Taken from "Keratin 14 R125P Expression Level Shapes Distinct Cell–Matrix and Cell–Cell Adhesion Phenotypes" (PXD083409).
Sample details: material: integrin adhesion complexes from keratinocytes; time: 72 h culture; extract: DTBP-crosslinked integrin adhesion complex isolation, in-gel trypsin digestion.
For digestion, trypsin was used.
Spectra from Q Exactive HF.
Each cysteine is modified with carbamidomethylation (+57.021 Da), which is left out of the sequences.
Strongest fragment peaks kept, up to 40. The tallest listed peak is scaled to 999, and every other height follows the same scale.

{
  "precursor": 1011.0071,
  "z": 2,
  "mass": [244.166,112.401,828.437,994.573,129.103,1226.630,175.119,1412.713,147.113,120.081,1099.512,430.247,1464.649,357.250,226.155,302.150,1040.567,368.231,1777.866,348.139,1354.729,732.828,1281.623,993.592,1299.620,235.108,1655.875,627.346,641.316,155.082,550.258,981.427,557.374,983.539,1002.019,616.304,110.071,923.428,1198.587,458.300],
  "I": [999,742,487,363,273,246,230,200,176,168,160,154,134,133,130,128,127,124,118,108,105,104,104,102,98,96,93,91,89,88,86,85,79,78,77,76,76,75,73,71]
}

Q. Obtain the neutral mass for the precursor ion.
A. With 1.00728 as the proton mass, (m/z − 1.00728) × 2 = 2020.000 Da.

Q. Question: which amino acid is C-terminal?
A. Lysine [K].

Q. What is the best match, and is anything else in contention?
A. FSMPGFKGEGPDVDVTLPK (99%)

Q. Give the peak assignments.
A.
147.11  y1
244.17  y2
357.25  y3
458.30  y4
557.37  y5
983.54  y9
1040.57  y10
1226.63  y12
1354.73  y13
1655.88  y16
828.44  y16++
235.11  b2
1464.65  b14
732.83  b14++
1777.87  b17
129.10  y1-H2O
226.16  y2-H2O
348.14  b3-H2O
155.08  internal-PG
302.15  internal-PGF
430.25  internal-PGFK
120.08  immonium F

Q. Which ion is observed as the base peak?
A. The peak at m/z 244.166 belongs to y2, i.e. the last 2 residues (PK), charge 1+.

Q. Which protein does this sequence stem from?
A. Neuroblast differentiation-associated protein AHNAK (AHNAK, Q09666), residues 4324 to 4342.

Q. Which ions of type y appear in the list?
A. y1, y2, y3, y4, y5, y9, y10, y12, y13 and y16.